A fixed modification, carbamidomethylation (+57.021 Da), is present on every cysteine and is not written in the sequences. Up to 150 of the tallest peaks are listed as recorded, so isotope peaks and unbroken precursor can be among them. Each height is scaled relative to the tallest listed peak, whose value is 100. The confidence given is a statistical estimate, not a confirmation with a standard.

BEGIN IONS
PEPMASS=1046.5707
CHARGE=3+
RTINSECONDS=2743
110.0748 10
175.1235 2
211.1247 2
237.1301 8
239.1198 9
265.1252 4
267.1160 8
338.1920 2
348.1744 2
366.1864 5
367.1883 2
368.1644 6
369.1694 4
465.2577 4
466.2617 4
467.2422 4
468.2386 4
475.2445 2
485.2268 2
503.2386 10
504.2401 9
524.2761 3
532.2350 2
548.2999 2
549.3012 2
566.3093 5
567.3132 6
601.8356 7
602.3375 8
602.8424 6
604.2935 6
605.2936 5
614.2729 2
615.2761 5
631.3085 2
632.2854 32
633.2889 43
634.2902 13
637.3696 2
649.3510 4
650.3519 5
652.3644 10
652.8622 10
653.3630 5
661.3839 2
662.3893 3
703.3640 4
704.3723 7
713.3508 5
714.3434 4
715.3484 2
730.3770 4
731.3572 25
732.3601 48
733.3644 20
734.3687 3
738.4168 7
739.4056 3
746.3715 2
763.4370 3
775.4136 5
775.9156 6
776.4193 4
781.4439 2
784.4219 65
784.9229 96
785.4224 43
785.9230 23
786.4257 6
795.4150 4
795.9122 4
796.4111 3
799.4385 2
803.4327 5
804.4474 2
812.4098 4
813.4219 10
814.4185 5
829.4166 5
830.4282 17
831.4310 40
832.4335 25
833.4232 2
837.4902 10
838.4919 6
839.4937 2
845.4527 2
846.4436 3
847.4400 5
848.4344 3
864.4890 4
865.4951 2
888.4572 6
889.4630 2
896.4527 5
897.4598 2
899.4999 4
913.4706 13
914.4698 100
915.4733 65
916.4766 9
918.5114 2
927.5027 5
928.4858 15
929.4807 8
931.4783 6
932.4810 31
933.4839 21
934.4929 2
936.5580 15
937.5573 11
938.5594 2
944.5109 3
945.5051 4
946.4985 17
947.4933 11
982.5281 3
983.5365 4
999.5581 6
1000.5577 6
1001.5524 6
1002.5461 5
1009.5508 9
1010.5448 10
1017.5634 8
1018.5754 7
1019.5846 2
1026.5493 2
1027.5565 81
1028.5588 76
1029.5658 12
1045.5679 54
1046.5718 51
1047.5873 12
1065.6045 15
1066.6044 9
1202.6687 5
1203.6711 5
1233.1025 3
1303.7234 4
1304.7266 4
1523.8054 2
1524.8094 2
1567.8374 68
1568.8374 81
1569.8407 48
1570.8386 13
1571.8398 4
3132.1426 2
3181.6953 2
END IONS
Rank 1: LADFGLARAFGVPVRTYTHEVVTLWYR
Certainty: 60%
Alternative assignments: something unlisted (40%)
Neutral mass: 3136.690 Da
Peaks accounted for:
* 918.51 = y7-H2O
* 524.28 = y8-H2O(2+)
* 649.35 = b13-H2O(2+)

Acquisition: Organism: Homo sapiens. Proteolytic enzyme: trypsin. Fragment ions were generated by HCD.